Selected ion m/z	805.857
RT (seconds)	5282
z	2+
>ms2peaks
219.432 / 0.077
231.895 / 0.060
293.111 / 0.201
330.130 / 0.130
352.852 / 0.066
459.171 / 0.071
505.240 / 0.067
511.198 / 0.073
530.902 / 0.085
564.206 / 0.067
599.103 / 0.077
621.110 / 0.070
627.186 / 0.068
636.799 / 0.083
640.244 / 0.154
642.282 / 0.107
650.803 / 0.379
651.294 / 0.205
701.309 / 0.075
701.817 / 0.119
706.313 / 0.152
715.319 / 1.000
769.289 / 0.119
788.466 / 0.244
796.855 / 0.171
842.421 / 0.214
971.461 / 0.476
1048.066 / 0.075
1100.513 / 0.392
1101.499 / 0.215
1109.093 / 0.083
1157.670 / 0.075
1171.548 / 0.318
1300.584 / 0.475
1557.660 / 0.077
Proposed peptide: LENEKDLEEAEEY
P(correct): 0.99
Other candidates: nothing close
PTMs: none
Elemental formula: C68H103N15O30
Matched intensity: 70%
Bonds covered: 6 of 12
Protein's organism: Homo sapiens
Peak labels:
b12++ 715.32
b8 971.46
b11 1300.58
b9 1100.51
b11++ 650.80
b10 1171.55
b7 842.42
y2-H2O 293.11
prec-H2O++ 796.86
y5 640.24
b12-H2O++ 706.31
int(EEA) 330.13
y6 769.29
b11-NH3++ 642.28
y4 511.20
int(EEAE) 459.17

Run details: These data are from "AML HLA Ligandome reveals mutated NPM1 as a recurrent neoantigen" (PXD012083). Taxonomy: Homo sapiens. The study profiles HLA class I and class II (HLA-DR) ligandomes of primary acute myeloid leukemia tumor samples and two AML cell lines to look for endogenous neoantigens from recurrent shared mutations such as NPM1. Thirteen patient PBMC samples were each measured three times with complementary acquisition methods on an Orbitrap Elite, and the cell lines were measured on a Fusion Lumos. Sample details: material: peripheral blood mononuclear cells; clinical group: acute myeloid leukemia; extract: HLA-bound peptides (immunoprecipitation). Take into account that no protease digestion was applied to these peptides. The method of fragmentation was CID.